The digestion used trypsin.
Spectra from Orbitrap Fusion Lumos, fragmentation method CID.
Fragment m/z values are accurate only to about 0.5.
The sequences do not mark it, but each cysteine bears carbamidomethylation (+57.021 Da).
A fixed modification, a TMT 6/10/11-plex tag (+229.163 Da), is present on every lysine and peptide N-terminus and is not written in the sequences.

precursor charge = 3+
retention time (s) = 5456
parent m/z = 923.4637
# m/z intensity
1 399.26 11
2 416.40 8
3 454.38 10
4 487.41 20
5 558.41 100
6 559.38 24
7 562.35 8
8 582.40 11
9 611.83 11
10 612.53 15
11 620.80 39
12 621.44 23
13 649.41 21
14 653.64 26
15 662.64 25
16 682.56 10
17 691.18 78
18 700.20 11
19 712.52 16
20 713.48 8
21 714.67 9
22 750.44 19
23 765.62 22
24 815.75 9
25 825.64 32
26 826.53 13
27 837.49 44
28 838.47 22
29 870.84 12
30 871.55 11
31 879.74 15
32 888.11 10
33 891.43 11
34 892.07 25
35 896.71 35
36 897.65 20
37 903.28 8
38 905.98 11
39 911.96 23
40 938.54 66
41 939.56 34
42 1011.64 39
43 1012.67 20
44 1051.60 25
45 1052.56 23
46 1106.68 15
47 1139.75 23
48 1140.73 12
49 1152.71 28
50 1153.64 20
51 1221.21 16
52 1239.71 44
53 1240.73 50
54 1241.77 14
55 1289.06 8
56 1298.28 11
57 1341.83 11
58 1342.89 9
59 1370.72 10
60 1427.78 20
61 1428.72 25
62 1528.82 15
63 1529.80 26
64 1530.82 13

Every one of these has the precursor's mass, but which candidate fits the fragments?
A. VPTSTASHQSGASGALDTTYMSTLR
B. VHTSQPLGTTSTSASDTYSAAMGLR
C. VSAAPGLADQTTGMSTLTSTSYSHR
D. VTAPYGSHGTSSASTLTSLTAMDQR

Option C: VSAAPGLADQTTGMSTLTSTSYSHR.

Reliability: firm, 99%
Interpreted peaks:
y3	399.26
b2	416.40
b3	487.41
b4	558.41
b4 isotope	559.38
y4	562.35
y5	649.41
b12-H2O++	662.64
b13-H2O++	691.18
b13++	700.20
b6	712.52
b6 isotope	713.48
y13++	714.67
y6	750.44
b14++	765.62
y15++	815.75
b7	825.64
b7 isotope	826.53
y7	837.49
y7 isotope	838.47
y16++	879.74
b8	896.71
b8 isotope	897.65
y8	938.54
y8 isotope	939.56
b9	1011.64
b9 isotope	1012.67
y9	1051.60
b10	1139.75
b10 isotope	1140.73
y10	1152.71
y10 isotope	1153.64
y11	1239.71
b11	1240.73
b11 isotope	1241.77
b12	1341.83
b12 isotope	1342.89
y12	1370.72
y13	1427.78
y14	1528.82
b14	1529.80
b14 isotope	1530.82